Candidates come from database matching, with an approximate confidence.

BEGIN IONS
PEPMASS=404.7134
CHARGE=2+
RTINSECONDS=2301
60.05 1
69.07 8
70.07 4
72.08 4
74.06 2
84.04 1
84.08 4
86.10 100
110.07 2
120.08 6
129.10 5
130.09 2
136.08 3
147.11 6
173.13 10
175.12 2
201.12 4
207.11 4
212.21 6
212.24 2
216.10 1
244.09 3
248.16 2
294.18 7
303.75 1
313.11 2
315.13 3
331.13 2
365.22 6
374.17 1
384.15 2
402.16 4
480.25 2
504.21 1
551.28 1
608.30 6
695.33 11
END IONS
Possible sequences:
1) ISGADAFK: confident
Mods: none
Calculated mass: 807.4127 Da
Mass error: -0.5 ppm
Protein match: Alanine--tRNA ligase (alaS, A0ABM9MYZ5)
Cleavage: one end was not made by the enzyme
Order not shown by the fragments: none
Annotated peaks:
60.05 imm. S
84.08 imm. K-17
86.10 imm. L/I
120.08 imm. F
129.10 y1-18
130.09 y1-17
147.11 y1
173.13 a2
201.12 b2
216.10 internal-SGA
244.09 internal-GAD
294.18 y2
315.13 internal-GADA
331.13 internal-SGAD
365.22 y3
480.25 y4
551.28 y5
608.30 y6
695.33 y7

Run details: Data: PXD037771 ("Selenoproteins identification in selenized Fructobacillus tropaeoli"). The sample was prepared from Fructobacillus tropaeoli. For digestion, trypsin was used. Spectra from Q Exactive HF, fragmentation method HCD.